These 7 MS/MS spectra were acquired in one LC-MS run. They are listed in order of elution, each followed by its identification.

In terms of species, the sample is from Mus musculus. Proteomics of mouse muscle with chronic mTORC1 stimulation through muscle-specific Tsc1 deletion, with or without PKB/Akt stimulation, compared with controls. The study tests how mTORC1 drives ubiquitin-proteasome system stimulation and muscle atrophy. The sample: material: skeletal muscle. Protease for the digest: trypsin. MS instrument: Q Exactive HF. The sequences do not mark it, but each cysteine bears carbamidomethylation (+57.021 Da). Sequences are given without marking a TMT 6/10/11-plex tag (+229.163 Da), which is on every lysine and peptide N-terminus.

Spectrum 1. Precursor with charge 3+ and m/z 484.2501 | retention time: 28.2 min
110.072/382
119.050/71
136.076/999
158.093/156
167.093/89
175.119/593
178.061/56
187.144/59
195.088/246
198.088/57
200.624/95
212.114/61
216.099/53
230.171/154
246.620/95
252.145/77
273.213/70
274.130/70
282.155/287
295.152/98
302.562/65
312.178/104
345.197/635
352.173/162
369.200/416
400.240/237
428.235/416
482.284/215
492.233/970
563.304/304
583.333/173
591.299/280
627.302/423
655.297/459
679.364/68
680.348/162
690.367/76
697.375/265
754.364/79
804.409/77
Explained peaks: 175.12: y1 +R | 312.18: y2 +H | 369.20: y3 +G | 482.28: y4 +I | 583.33: y5 +T | 697.38: y6 +N | 345.20: b1 +D | 492.23: b2 +M[Oxidation] | 655.30: b3 +Y | 754.36: b4 +V | 158.09: y1-NH3 | 295.15: y2-NH3 | 352.17: y3-NH3 | 679.36: y6-H2O | 680.35: y6-NH3 | 428.24: b2-CH4SO | 591.30: b3-CH4SO | 690.37: b4-CH4SO | 804.41: b5-CH4SO | 627.30: a3 | 167.09: int GH-CO | 195.09: int GH | 198.09: int NT-H2O | 216.10: int NT | 110.07: imm. H | 136.08: imm. Y | 230.17: whole tag
Best candidate: DM[Oxidation]YVNTIGHR
Reliability: 99%
Modified residues: oxidation on M2
Share of listed intensity explained: 83%
Backbone bonds with an ion: 9 of 9
Measured neutral mass: 1449.728 Da

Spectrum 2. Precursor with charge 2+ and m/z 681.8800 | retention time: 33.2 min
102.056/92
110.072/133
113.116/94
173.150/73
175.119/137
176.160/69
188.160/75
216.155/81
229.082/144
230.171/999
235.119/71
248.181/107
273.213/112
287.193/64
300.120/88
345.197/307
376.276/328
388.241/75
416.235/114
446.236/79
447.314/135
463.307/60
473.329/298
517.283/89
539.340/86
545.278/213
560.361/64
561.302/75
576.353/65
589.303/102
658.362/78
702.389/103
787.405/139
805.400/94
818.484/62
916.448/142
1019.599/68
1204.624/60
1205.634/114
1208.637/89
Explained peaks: 376.28: y1 +K | 447.31: y2 +A | 576.35: y3 +E | 446.24: y6^2 +GEE | 658.36: b4 | 787.41: b5 +E | 916.45: b6 +E | 102.06: imm. E | 230.17: whole tag
Best candidate: LEGEEEAK
Reliability: 99%
Modified residues: only the fixed ones
Share of listed intensity explained: 38%
Backbone bonds with an ion: 5 of 7
Measured neutral mass: 1361.745 Da

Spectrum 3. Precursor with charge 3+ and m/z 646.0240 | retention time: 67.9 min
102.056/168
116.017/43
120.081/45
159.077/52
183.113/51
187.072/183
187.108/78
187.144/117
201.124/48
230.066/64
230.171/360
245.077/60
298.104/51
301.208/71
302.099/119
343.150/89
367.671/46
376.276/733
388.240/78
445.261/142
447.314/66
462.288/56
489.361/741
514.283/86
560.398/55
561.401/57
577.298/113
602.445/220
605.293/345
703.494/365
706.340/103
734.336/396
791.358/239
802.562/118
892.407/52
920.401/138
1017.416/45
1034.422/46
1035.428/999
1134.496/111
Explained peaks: 376.28: y1 +K | 489.36: y2 +L | 602.45: y3 +L | 703.49: y4 +T | 802.56: y5 +V | 301.21: b1 +A | 388.24: b2 +S | 445.26: b3 +G | 605.29: b4 +C | 734.34: b5 +E | 791.36: b6 +G | 920.40: b7 +E | 1035.43: b8 +D | 1134.50: b9 +V | 1017.42: b8-H2O | 577.30: a4 | 706.34: a5 | 892.41: a7 | 159.08: int EG-CO | 183.11: int VT-H2O | 187.07: int EG | 201.12: int VT | 245.08: int ED | 302.10: int GED | 102.06: imm. E | 230.17: whole tag
Best candidate: ASGCEGEDVVTLLK
Reliability: 99%
Modified residues: only the fixed ones
Share of listed intensity explained: 87%
Backbone bonds with an ion: 13 of 13
Measured neutral mass: 1935.050 Da

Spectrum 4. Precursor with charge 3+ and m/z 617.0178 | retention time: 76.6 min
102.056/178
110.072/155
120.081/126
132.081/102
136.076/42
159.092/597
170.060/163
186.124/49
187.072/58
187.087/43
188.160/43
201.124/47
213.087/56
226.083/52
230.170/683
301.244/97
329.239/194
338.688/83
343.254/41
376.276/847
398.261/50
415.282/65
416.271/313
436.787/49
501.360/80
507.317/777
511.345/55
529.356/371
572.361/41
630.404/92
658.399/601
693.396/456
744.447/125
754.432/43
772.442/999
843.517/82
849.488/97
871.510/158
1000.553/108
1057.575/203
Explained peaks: 376.28: y1 +K | 507.32: y2 +M | 693.40: y3 +W | 849.49: y5 +GV | 329.24: b1 +V | 416.27: b2 +S | 529.36: b3 +L | 658.40: b4 +E | 772.44: b5 +N | 871.51: b6 +V | 1000.55: b7 +E | 1057.58: b8 +G | 338.69: y3-NH3^2 | 398.26: b2-H2O | 511.35: b3-H2O | 754.43: b5-H2O | 301.24: a1 | 501.36: a3 | 630.40: a4 | 744.45: a5 | 843.52: a6 | 187.07: int EG | 201.12: int SL | 102.06: imm. E | 159.09: imm. W | 230.17: whole tag
Best candidate: VSLENVEGVWMK
Reliability: 99%
Modified residues: only the fixed ones
Share of listed intensity explained: 88%
Backbone bonds with an ion: 11 of 11
Measured neutral mass: 1848.032 Da

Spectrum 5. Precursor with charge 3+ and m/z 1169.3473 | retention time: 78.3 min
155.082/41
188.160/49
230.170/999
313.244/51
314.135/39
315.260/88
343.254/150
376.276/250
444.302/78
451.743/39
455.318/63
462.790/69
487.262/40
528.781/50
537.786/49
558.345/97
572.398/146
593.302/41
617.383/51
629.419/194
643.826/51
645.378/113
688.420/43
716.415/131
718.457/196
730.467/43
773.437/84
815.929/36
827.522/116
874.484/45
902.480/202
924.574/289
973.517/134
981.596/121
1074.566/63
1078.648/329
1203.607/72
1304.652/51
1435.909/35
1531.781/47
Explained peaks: 376.28: y1 +K | 572.40: y3 +PV | 629.42: y4 +G | 730.47: y5 +T | 827.52: y6 +P | 924.57: y7 +P | 462.79: y7^2 | 981.60: y8 +G | 1078.65: y9 +P | 1435.91: y10 +K | 718.46: y10^2 | 343.25: b1 +L | 444.30: b2 +T | 558.35: b3 +N | 645.38: b4 +S | 716.42: b5 +A | 773.44: b6 +G | 902.48: b7 +E | 973.52: b8 +A | 1074.57: b9 +T | 1203.61: b10 +E | 1304.65: b11 +T | 1531.78: b13 +LN | 315.26: a1 | 617.38: a4 | 688.42: a5 | 874.48: a7 | 155.08: int PG | 455.32: int KP | 230.17: whole tag
Best candidate: LTNSAGEATETLNVIVLDKPGPPTGPVK
Reliability: 99%
Modified residues: only the fixed ones
Share of listed intensity explained: 91%
Backbone bonds with an ion: 21 of 27
Measured neutral mass: 3505.020 Da

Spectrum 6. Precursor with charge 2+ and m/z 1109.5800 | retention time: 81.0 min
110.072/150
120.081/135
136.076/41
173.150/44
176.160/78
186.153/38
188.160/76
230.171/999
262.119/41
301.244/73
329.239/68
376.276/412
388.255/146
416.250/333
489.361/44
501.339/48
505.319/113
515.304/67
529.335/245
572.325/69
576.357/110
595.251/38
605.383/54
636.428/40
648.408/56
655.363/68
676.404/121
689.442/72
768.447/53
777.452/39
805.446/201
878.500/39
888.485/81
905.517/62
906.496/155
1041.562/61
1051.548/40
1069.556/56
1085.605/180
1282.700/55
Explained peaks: 376.28: y1 +K | 505.32: y2 +E | 576.36: y3 +A | 689.44: y4 +L | 905.52: y6 +SE | 416.25: b1 +W | 529.34: b2 +L | 676.40: b3 +F | 805.45: b4 +E | 906.50: b5 +T | 1069.56: b6 +Y | 1085.61: y8-CH4SO | 888.49: b5-H2O | 1051.55: b6-H2O | 388.26: a1 | 501.34: a2 | 648.41: a3 | 777.45: a4 | 878.50: a5 | 1041.56: a6 | 120.08: imm. F | 136.08: imm. Y | 230.17: whole tag
Best candidate: WLFETYPM[Oxidation]SELAEK
Reliability: 99%
Modified residues: oxidation on M8
Share of listed intensity explained: 78%
Backbone bonds with an ion: 11 of 13
Measured neutral mass: 2217.145 Da

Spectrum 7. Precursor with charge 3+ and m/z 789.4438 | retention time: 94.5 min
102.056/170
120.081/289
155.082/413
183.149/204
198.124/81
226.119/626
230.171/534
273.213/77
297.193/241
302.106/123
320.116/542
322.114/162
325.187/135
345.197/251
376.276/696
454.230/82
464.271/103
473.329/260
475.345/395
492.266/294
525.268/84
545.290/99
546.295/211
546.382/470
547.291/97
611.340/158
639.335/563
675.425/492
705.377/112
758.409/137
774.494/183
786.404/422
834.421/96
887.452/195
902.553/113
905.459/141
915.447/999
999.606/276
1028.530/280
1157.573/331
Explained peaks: 376.28: y1 +K | 475.35: y2 +V | 546.38: y3 +A | 675.43: y4 +E | 774.49: y5 +V | 902.55: y7 +GA | 999.61: y8 +P | 345.20: b1 +D | 492.27: b2 +F | 639.34: b3 +F | 786.40: b4 +F | 915.45: b5 +E | 1028.53: b6 +L | 1157.57: b7 +E | 464.27: a2 | 611.34: a3 | 758.41: a4 | 887.45: a5 | 155.08: int PG | 226.12: int PGA | 325.19: int PGAV | 454.23: int PGAVE | 525.27: int PGAVEA | 102.06: imm. E | 120.08: imm. F | 230.17: whole tag
Best candidate: DFFFELEPLPGAVEAVK
Reliability: 99%
Modified residues: only the fixed ones
Share of listed intensity explained: 78%
Backbone bonds with an ion: 14 of 16
Measured neutral mass: 2365.310 Da